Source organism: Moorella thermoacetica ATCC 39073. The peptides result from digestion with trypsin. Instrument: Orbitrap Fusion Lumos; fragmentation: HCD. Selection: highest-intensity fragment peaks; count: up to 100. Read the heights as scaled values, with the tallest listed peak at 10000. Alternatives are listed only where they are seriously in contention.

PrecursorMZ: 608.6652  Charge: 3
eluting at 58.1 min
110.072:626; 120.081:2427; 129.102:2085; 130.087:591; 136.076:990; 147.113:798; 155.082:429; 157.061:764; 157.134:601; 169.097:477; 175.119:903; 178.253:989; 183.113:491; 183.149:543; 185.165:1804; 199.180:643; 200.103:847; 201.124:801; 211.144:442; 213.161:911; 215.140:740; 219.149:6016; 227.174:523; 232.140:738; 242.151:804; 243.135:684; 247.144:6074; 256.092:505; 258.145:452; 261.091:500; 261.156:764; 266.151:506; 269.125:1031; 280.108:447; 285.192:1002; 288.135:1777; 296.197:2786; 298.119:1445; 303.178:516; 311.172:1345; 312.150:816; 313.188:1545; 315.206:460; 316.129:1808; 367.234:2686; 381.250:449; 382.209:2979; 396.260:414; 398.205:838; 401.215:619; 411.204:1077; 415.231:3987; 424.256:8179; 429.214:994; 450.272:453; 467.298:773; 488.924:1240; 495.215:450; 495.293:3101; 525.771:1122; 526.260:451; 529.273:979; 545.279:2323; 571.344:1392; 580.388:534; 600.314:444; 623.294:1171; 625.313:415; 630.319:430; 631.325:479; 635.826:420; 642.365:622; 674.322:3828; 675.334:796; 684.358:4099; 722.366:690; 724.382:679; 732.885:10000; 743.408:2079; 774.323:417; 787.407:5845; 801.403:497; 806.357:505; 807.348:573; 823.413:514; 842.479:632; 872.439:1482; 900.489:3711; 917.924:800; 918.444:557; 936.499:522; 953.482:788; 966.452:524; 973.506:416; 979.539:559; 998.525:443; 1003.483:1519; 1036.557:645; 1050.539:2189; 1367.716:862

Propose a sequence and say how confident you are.
VFIPPAYGHVTINPGNK (prob. 99%)

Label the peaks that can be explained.
imm H 110.072; imm F 120.081; y1-18 129.102; y1-17 130.087; imm Y 136.076; y1 147.113; a2 219.149; b2 247.144; y2 261.156; int PPA 266.151; int NPG 269.125; int INPG 382.209; y4-17 398.205; y4 415.231; int PPAY 429.214; y14(3+) 488.924; y5 529.273; y11(2+) 600.314; int PPAYGH 623.294; int PAYGHV 625.313; y12(2+) 635.826; y6 642.365; y13(2+) 684.358; y14(2+) 732.885; y7 743.408; y8 842.479; y9 979.539; y10 1036.557; y13 1367.716